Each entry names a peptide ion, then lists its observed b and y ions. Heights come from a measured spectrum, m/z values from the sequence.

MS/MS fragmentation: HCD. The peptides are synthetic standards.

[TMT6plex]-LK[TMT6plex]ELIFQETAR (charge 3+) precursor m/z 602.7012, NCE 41
415.281=100 (b3(2+));
471.823=86 (b4(2+));
528.365=79 (b5(2+));
175.119=67 (y1);
751.373=39 (y6);
601.899=38 (b6(2+));
665.929=32 (b7(2+));
347.204=31 (y3);
864.457=26 (y7);
343.254=23 (b1);
977.541=22 (y8);
732.425=19 (y10(2+));
604.305=17 (y5);
730.450=17 (b8(2+));
1106.584=14 (y9);
350.760=10 (b2(2+));
942.639=10 (b4);
246.156=9 (y2);
476.246=9 (y4);
829.555=9 (b3);
1055.723=8 (b5);
1202.791=5 (b6);
780.974=4 (b9(2+));
700.512=3 (b2)

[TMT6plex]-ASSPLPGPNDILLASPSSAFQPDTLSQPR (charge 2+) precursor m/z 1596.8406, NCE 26
685.408=100 (b5);
701.394=74 (y6);
913.474=57 (y8);
1165.605=36 (b10);
1254.640=36 (y24(2+));
1575.894=26 (b14);
475.271=25 (b3);
272.172=24 (y2);
1530.755=23 (y14);
1359.708=17 (y26(2+));
1504.857=16 (b13);
839.482=14 (b7);
1617.787=14 (y15);
487.262=13 (y4);
1041.532=12 (y9);
1278.689=12 (b11);
1662.926=11 (b15);
1391.773=10 (b12);
1188.601=8 (y10);
1403.224=8 (y27(2+));
1446.740=8 (y28(2+));
301.207=7 (b1);
1259.638=7 (y11);
1688.824=7 (y16);
388.239=6 (b2);
400.230=6 (y3);
600.346=6 (y5);
1050.578=4 (b9)

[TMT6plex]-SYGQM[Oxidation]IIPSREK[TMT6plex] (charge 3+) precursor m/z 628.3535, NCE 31
845.504=100 (y5);
665.346=80 (b4);
376.276=60 (y1);
423.256=60 (y5(2+));
812.381=60 (b5);
317.202=40 (b1);
536.340=40 (y7(2+));
702.398=40 (y10(2+));
925.465=40 (b6);
479.798=20 (y6(2+));
505.318=20 (y2);
783.929=20 (y11(2+));
1038.549=20 (b7)

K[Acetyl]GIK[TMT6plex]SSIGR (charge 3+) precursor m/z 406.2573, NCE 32
523.830=100 (y8(2+));
438.777=55 (y6(2+));
495.319=35 (y7(2+));
519.289=28 (y5);
228.134=24 (b2);
175.119=13 (y1);
432.257=11 (y4);
341.218=10 (b3);
349.742=8 (b4(2+));
345.224=7 (y3);
232.140=5 (y2)

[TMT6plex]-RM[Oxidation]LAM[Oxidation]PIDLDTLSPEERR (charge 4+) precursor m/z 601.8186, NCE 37
494.265=100 (y8(2+));
608.320=43 (y10(2+));
166.114=42 (y2(2+));
770.902=40 (y13(2+));
665.833=29 (y11(2+));
175.119=27 (y1);
343.683=27 (y5(2+));
686.358=23 (y5);
709.373=21 (b10(2+));
230.635=19 (y3(2+));
387.199=18 (y6(2+));
595.317=17 (b8(2+));
773.390=14 (y6);
722.376=12 (y12(2+));
331.220=9 (y2);
551.778=8 (y9(2+));
759.897=8 (b11(2+));
432.735=5 (b5(2+));
443.741=5 (y7(2+));
460.263=5 (y3);
514.270=5 (y13(3+));
651.859=5 (b9(2+));
193.639=4 (b1(2+));
359.218=4 (b4(2+));
267.157=3 (b2(2+));
386.271=3 (b1);
537.804=3 (b7(2+));
589.305=3 (y4);
886.474=3 (y7);
987.522=3 (y8);
816.439=1 (b12(2+));
844.420=1 (y14(2+));
864.463=1 (b5)

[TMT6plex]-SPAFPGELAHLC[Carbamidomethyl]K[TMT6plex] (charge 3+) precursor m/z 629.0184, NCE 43
632.361=100 (b4);
536.306=96 (y2);
649.390=66 (y3);
485.292=54 (b3);
376.276=46 (y1);
317.202=37 (b1);
915.477=37 (b7);
786.435=34 (b6);
393.728=18 (y4(2+));
1099.599=13 (b9);
857.486=12 (y5);
1028.561=12 (b8);
627.347=5 (y9(2+));
1253.687=4 (y9);
429.247=3 (y5(2+));
414.255=2 (b2);
700.882=2 (y10(2+));
729.413=2 (b5);
970.571=2 (y6);
1156.635=2 (y8)